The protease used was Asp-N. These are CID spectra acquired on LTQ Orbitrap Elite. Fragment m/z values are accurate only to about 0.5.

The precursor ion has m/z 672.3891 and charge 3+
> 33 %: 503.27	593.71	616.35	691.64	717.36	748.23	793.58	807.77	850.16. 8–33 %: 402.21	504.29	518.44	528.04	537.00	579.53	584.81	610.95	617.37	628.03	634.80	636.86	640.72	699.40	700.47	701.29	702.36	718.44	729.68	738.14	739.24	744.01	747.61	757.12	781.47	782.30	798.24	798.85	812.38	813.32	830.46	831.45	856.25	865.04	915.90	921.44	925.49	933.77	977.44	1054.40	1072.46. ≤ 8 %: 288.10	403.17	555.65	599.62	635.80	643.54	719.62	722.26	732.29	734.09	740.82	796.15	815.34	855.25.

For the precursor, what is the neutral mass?
First m/z − 1.00728, then × 3: 2014.145 Da.

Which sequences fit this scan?
1) EFLKPIQSELLTITNIR: 99%

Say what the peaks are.
503.27	y4
717.36	y6
616.35	y5
807.77	b14²⁺
593.71	b10²⁺
402.21	y3
718.44	y6 iso1
504.29	y4 iso1
830.46	y7
537.00	y9²⁺ or b9²⁺
757.12	b13²⁺
617.37	y5 iso1
831.45	y7 iso1
1072.46	b9
699.40	y6-H2O
403.17	y3 iso1
288.10	y2

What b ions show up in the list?
b9, b10, b13 and b14.

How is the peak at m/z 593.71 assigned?
m/z 593.71: b10²⁺, the first 10 residues (EFLKPIQSEL), charge 2+.

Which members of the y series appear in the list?
y2, y3, y4, y5, y6 and y7.